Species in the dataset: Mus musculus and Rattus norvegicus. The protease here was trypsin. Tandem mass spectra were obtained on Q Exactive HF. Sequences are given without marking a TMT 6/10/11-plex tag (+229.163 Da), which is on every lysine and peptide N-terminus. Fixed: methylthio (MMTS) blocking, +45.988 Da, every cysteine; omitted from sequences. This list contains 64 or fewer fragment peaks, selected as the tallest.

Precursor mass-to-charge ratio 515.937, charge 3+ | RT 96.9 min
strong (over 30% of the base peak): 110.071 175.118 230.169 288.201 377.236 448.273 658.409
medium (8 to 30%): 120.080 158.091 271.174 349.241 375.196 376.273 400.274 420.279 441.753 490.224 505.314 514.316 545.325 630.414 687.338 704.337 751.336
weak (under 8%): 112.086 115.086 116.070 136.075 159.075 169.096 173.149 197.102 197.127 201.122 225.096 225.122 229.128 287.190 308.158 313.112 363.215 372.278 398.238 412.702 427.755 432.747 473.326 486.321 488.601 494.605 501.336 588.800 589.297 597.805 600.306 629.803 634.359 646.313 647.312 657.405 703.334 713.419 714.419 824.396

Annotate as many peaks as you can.
* 175.12 = y1 +R
* 288.20 = y2 +L
* 751.34 = y6
* 377.24 = b1 +F
* 448.27 = b2 +A
* 545.33 = b3 +P
* 658.41 = b4 +L
* 398.24 = b5 2+ +H
* 441.75 = b6 2+ +S
* 629.80 = b9 2+ +M[+15.9949]ND
* 158.09 = y1-NH3
* 271.17 = y2-NH3
* 600.31 = y5-CH4SO
* 687.34 = y6-CH4SO
* 824.40 = y7-CH4SO
* 432.75 = b6-H2O 2+
* 349.24 = a1
* 420.28 = a2
* 630.41 = a4
* 494.61 = prec-CH4SO 3+
* 169.10 = internal AP
* 197.10 = internal HS-CO
* 225.10 = internal HS
* 110.07 = imm. H
* 112.09 = imm. R-NH3
* 120.08 = imm. F
* 230.17 = tag ion

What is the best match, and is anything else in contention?
1) FAPLHSM[+15.9949]NDLR	firm

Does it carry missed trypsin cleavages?
Zero.

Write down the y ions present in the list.
y1, y2 and y6.

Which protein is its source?
Ubiquinone biosynthesis O-methyltransferase, mitochondrial (Coq3, Q8BMS4, Mus musculus), residues 115 to 125 (other genes whose proteins hold it: 1).